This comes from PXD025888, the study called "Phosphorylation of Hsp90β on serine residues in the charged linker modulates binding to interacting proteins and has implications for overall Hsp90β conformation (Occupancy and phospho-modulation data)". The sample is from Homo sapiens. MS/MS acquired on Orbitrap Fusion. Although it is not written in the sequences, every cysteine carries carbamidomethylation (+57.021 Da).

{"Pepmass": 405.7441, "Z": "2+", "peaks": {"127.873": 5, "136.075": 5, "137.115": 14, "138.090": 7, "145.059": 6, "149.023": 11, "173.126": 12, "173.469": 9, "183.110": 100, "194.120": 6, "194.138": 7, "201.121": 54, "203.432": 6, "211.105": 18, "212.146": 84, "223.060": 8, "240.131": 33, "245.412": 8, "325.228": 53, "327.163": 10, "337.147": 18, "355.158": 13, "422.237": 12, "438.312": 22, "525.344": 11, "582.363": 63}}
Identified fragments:
  212.15 y2 +GK[+8.0142]
  325.23 y3 +I
  438.31 y4 +I
  525.34 y5 +S
  582.36 y6 +G
  137.12 y1-H2O
  194.14 y2-H2O
  211.11 b2-H2O
  355.16 b4-H2O
  201.12 a2
  145.06 internal-GS
Matches:
- EVGSIIGK[+8.0142] 99%
Modified residues: a heavy SILAC label on K8; Molecular formula: C29[13C]6H63N7[15N]2O12; Monoisotopic mass: 809.4738 Da; Precursor error: -0.2 ppm